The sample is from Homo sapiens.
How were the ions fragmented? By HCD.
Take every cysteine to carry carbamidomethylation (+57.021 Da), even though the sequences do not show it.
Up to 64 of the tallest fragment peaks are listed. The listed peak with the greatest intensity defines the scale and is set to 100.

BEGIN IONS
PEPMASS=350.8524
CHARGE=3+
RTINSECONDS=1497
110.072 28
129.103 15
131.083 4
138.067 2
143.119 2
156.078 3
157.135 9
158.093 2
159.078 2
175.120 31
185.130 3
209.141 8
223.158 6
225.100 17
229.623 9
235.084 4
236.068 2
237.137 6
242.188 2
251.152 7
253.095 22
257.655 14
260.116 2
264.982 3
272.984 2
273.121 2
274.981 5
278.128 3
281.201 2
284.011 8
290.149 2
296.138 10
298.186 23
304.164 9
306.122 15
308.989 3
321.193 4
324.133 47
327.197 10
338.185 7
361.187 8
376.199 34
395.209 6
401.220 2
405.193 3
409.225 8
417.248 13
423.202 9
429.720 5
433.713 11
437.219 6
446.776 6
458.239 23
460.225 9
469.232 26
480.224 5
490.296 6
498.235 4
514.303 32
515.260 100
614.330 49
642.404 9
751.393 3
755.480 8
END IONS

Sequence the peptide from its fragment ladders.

The precursor ion at m/z 350.8524 carries charge 3+, so its neutral mass is 1049.535 Da.

y-ion series, C-terminus onward, starting at 19.018 (water plus a proton):
y1 175.120: +156.102 = R
y2 290.149: +115.029 = D
y3 361.187: +71.038 = A
y4 458.239: +97.052 = P
y5 515.260: +57.021 = G
y6 614.330: +99.070 = V
y7 751.393: +137.063 = H
From the final y ion to the whole peptide (MH+): 299.15 = a gap that could be L/I + W

b ions in order from the N-terminus, measured from a proton (1.007):
b2 185.130: +184.123 = a gap that could be A + L/I
b4 437.219: +252.089 = a gap that could be D + H

Joining the ladders at b 185.130 and y 751.393: 115.03 = D

These steps get as far as <184.123>DHVGPADR, leaving the gaps open.

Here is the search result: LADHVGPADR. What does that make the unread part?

LA accounts for the 184.123 gap (calc. 184.121).
The whole peptide comes to 1049.525 Da, against 1049.535 measured.

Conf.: high
Fragment annotation: 110.07 -> imm H, 157.14 -> a2, 158.09 -> y1-NH3, 175.12 -> y1, 185.13 -> b2, 209.14 -> int HV-CO, 225.10 -> int DH-CO, 229.62 -> y4++, 237.14 -> int HV, 253.10 -> int DH, 273.12 -> y2-NH3, 290.15 -> y2, 324.13 -> int ADH, 361.19 -> y3, 376.20 -> y7++, 423.20 -> int ADHV, 433.71 -> y8++, 437.22 -> b4, 458.24 -> y4, 460.23 -> y9-H2O++, 469.23 -> y9++, 498.24 -> y5-NH3, 515.26 -> y5, 614.33 -> y6, 751.39 -> y7
Apparently also in the isolation window: ASHLKPLER [z=3] - 159.08 -> b2, 296.14 -> b3, 304.16 -> y2, 409.23 -> b4, 417.25 -> y3, 514.30 -> y4, 755.48 -> y6